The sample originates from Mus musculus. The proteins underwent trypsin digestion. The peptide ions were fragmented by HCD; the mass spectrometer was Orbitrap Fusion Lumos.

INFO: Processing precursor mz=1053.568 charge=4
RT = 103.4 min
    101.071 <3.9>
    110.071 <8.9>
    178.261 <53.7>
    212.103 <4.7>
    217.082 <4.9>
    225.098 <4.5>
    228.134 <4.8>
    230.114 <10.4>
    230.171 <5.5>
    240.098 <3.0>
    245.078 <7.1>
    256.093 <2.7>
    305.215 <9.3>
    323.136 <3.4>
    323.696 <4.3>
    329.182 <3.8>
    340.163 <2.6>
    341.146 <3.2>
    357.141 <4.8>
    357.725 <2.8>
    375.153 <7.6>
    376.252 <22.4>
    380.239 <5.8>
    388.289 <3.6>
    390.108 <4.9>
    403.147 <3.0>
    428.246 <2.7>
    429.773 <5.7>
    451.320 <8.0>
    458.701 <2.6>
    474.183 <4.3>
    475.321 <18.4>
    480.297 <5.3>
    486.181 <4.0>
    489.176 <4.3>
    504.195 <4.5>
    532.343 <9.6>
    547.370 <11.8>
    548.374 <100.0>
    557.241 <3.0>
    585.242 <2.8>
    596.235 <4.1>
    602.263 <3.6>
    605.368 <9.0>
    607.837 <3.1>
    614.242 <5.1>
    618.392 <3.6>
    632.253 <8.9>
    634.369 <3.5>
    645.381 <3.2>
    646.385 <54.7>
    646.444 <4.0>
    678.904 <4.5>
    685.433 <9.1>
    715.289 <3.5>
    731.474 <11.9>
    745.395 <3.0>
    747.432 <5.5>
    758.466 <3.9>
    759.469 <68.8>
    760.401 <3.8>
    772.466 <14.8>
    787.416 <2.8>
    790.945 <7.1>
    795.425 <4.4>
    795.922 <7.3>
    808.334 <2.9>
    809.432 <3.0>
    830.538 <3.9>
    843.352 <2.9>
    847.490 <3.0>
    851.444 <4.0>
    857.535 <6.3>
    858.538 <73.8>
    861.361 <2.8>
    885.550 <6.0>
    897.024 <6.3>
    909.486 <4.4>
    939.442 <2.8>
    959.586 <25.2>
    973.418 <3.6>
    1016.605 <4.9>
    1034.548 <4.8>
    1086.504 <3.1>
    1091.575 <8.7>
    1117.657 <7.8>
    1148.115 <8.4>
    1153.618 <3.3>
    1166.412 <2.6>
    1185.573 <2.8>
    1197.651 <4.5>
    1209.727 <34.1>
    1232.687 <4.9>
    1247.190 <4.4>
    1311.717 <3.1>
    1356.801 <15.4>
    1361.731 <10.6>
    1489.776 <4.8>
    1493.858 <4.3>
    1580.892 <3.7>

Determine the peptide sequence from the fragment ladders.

Precursor: m/z 1053.568; charge: 4+; neutral mass: 4210.243 Da.

Stepping through the y ions from the C-terminus, beginning from water plus a proton (19.018):
y1 451.320: +432.302 = K(+304.21)
y2 548.374: +97.054 = P
y3 685.433: +137.059 = H
y4 772.466: +87.033 = S
y5 885.550: +113.084 = L/I
y? 1209.727: +324.177 = a gap of unknown composition
y? 1356.801: +147.074 = F
y? 1493.858: +137.057 = H
y? 1580.892: +87.034 = S
Last y ion to MH+: 2630.36 = a gap of unknown composition

b series (read from the N-terminus; start 1.007, a proton):
b1 376.252: +375.245 = A with the terminal +304.21
b2 475.321: +99.069 = V
b3 532.343: +57.022 = G
b4 646.385: +114.042 = N
b5 759.469: +113.084 = L/I
b6 858.538: +99.069 = V
b7 959.586: +101.048 = T
b8 1016.605: +57.019 = G
b9 1117.657: +101.052 = T
b10 1232.687: +115.030 = D
b11 1361.731: +129.044 = E
b12 1489.776: +128.045 = Q

From b 1489.776, y 1580.892 and the neutral mass: 1141.59 = a gap of unknown composition

Together the steps give [TMTpro]-AVGNLVTGTDEQ<gap 1141.59>SHF<gap 324.177>LSHPK[TMTpro], with each open stretch written as its mass. Any L could be I.

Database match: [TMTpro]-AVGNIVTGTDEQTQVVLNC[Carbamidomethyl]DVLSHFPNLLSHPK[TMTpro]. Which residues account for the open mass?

TQVVLNC[Carbamidomethyl]DVL accounts for the 1141.59 gap (calc. 1141.580).
PNL accounts for the 324.177 gap (calc. 324.180).
Whole peptide: calculated 4210.234 Da, measured 4210.243.

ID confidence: confident
Fragment ions: {"imm. Q": 101.071, "imm. H": 110.071, "int. PN": 212.103, "int. TD": 217.082, "int. SH": 225.098, "int. NI": 228.134, "int. QT": 230.114, "int. DE": 245.078, "intact tag": 305.215, "int. TQV": 329.182, "int. TGTD": 375.153, "b1": 376.252, "int. NC[Carbamidomethyl]D": 390.108, "int. GTDE": 403.147, "y1": 451.320, "int. TDEQ": 474.183, "b2": 475.321, "int. NC[Carbamidomethyl]DV": 489.176, "b3": 532.343, "y2": 548.374, "y8²⁺": 605.368, "a4": 618.392, "b4": 646.385, "y9²⁺": 678.904, "y3": 685.433, "a5": 731.474, "y10²⁺": 747.432, "b5": 759.469, "y4": 772.466, "y11²⁺": 790.945, "a6": 830.538, "y12²⁺": 847.490, "b6": 858.538, "y5": 885.550, "y13²⁺": 897.024, "b7": 959.586, "b8": 1016.605, "y15²⁺": 1034.548, "y16²⁺": 1091.575, "b9": 1117.657, "y17²⁺": 1148.115, "y18²⁺": 1197.651, "y8": 1209.727, "b10": 1232.687, "y19²⁺": 1247.190, "y9": 1356.801, "b11": 1361.731, "b12": 1489.776, "y10": 1493.858, "y11": 1580.892}